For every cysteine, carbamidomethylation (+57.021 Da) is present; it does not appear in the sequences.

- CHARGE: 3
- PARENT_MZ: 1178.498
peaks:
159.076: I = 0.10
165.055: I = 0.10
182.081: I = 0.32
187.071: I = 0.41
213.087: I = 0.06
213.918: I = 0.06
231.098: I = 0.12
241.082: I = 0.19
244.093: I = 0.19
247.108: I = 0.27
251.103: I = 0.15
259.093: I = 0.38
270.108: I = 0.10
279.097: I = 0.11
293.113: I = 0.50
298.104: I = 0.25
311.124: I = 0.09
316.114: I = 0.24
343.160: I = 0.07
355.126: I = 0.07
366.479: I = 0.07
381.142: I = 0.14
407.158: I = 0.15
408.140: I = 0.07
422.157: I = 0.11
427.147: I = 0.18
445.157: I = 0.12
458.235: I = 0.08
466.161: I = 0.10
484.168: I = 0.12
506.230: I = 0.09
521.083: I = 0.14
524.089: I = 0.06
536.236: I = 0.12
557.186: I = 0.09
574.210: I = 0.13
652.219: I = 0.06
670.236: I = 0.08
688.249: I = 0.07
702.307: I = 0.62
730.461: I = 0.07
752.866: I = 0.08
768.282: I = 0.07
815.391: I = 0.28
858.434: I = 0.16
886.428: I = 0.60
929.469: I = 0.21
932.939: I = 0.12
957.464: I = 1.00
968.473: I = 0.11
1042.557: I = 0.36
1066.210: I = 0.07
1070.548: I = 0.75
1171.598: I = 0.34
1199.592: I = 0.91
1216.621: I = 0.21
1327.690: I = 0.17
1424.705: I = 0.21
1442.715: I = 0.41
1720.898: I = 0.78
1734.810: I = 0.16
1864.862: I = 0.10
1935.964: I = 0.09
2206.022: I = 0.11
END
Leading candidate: TEAREDLAALEKDYEEVGADSNEGGEEEGEEY (prob. 90%)
Modifications: none
Chemical formula: C145H217N37O66
Monoisotopic mass: 3532.4761 Da
Matched intensity: 73%
Bond coverage: 14 of 31
Protein match: Tubulin alpha-2 chain (tba-2, P34690)
Position in protein: 417-448
Protein's organism: Caenorhabditis elegans
Stretches of unproven order: T1-E2, A3-R4, E5-D6, Y14-E15, E16-D20, S21-E30
Explained peaks:
- b9, 957.46
- b11, 1199.59
- b10, 1070.55
- b6, 702.31
- b8, 886.43
- y2-H2O, 293.11
- int. AD, 187.07
- b13, 1442.72
- int. EE, 259.09
- a10, 1042.56
- a11, 1171.60
- y1, 182.08
- b7, 815.39
- int. GEE-H2O, 298.10
- int. GEE, 316.11
- b13-H2O, 1424.71
- a9, 929.47
- int. NE, 244.09
- int. EE-H2O, 241.08
- b12, 1327.69
- a8, 858.43
- b15, 1734.81
- int. DY-CO, 251.10
- int. GEEE, 445.16
- b2, 231.10
- int. EKDY, 536.24
- b20, 2206.02
- int. DY, 279.10
- y3-H2O, 422.16
- int. AD-CO, 159.08
- y2, 311.12
- b4, 458.24
- int. DYE, 408.14
- int. VGAD, 343.16
- b2-H2O, 213.09

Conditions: Species of origin: Caenorhabditis elegans. Recorded for this sample: strain: syp-4::ha(ie29); gfp::cosa-1(meIs8); genotype: HA-tagged SYP-4, GFP-tagged COSA-1; material: meiotic nuclei from germline; time: young adult (48 hours after L1); medium: peptone-enriched nematode growth medium with E. coli OP50; treatment: bait: anti-HA antibody (SYP-4::HA); extract: anti-HA immunoprecipitation, in-gel digestion. The digesting enzyme was chymotrypsin.